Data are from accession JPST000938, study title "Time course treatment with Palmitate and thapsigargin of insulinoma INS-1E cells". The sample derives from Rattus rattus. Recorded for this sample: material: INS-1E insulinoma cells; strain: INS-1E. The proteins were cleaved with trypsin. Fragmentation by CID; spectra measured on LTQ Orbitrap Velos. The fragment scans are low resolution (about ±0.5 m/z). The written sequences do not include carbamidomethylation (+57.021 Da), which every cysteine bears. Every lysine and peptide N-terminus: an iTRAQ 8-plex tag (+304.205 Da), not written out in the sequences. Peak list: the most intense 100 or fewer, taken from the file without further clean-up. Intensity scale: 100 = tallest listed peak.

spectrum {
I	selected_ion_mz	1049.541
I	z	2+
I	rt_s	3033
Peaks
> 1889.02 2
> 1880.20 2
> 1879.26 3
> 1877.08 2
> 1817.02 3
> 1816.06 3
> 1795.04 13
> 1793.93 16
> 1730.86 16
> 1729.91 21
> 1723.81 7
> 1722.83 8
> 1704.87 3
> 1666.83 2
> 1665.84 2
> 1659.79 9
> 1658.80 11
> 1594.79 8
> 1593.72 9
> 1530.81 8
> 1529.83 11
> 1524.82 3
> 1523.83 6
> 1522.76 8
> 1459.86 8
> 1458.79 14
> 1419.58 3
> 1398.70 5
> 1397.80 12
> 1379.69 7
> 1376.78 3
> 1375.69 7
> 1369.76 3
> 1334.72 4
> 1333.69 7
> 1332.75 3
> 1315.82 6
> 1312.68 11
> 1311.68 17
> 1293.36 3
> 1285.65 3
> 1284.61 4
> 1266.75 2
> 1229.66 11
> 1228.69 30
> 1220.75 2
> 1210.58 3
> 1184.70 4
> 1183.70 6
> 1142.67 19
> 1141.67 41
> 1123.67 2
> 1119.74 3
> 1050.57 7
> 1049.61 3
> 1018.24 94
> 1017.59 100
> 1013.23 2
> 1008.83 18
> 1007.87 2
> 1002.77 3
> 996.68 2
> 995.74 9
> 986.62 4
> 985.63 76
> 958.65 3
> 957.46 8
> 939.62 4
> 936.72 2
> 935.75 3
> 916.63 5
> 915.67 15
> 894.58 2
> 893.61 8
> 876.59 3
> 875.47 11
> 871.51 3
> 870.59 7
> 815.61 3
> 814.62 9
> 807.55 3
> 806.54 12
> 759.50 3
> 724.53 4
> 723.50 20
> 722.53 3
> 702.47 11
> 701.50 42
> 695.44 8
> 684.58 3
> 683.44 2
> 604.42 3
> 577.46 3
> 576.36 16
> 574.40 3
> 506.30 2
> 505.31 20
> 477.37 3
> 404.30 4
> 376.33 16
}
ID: AEAFM[Oxidation]SPETLPSLGTAR - near certain
Modified residues: oxidation on M5 | Elemental formula: C84[13C]7H148N23[15N]O30S | Share of listed intensity explained: 42% | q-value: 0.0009 | Protein match: Retinoic acid induced 1 (Rai1, A0A0G2K4G0) | Precursor neutral mass: 2097.067 Da | Stretches of unproven order: P7-E8, S12-L13, G14-R17
Peak assignments: 404.30 y4+, 604.42 y6+, 701.50 y7+, 814.62 y8+, 915.67 y9+, 1141.67 y11+, 1228.69 y12+, 1375.69 y13+, 1522.76 y14+, 1593.72 y15+, 1722.83 y16+, 376.33 b1+, 505.31 b2+, 576.36 b3+, 723.50 b4+, 870.59 b5+, 957.46 b6+, 1183.70 b8+, 1284.61 b9+, 1397.80 b10+, 683.44 y7-H2O+, 1123.67 y11-H2O+, 1704.87 y16-H2O+, 939.62 b6-H2O+, 1266.75 b9-H2O+, 1379.69 b10-H2O+, 477.37 a2+, 695.44 a4+, 1369.76 a10+, 506.30 b2+ iso1, 577.46 b3+ iso1, 702.47 y7+ iso1, 724.53 b4+ iso1, 815.61 y8+ iso1, 871.51 b5+ iso1, 916.63 y9+ iso1, 958.65 b6+ iso1, 1142.67 y11+ iso1, 1184.70 b8+ iso1, 1229.66 y12+ iso1, 1285.65 b9+ iso1, 1376.78 y13+ iso1, 1398.70 b10+ iso1, 1523.83 y14+ iso1, 1594.79 y15+ iso1, 1723.81 y16+ iso1